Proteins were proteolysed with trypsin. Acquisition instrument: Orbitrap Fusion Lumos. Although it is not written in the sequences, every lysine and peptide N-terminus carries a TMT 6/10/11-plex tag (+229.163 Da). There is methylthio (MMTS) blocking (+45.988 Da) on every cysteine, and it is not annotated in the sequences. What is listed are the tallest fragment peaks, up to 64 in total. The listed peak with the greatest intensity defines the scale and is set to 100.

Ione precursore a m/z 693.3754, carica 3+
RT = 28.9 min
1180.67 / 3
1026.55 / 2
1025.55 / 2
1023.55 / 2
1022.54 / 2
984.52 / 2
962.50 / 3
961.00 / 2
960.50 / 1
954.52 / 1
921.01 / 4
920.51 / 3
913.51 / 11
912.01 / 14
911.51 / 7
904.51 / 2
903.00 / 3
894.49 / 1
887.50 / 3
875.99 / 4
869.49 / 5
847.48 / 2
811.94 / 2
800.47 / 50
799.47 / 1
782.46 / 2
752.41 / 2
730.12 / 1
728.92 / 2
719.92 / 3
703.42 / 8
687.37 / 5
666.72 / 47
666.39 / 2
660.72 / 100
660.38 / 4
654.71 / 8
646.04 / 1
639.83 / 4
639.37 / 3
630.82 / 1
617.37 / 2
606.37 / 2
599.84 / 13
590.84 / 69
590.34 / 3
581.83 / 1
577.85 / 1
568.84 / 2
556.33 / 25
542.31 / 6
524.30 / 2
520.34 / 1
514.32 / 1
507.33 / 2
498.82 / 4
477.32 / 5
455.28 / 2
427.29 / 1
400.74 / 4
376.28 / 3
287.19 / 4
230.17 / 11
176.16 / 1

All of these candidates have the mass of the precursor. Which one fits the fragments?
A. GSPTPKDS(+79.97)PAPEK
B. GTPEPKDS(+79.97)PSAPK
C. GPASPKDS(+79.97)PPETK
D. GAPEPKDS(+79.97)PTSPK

Selected: C, GPASPKDS(+79.97)PPETK.

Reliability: 99%
What each peak is: 230.17: cleaved tag, 287.19: b1+, 376.28: y1+, 400.74: y5++, 427.29: a3+, 455.28: b3+, 477.32: y2+, 498.82: b6++, 514.32: a4+, 524.30: b4-H2O+, 542.31: b4+, 556.33: b7++, 590.84: b8-H3PO4++, 606.37: y3+, 630.82: b8-H2O++, 639.37: b5+, 639.83: b8++, 660.72: parent-H3PO4+++, 687.37: parent-H2O+++, 703.42: y4+, 719.92: y9-H3PO4++, 752.41: b11-H3PO4++, 782.46: y5-H2O+, 800.47: y5+, 847.48: y12-H3PO4++, 869.49: y6-H3PO4+, 984.52: y7-H3PO4+, 1180.67: b8-H3PO4+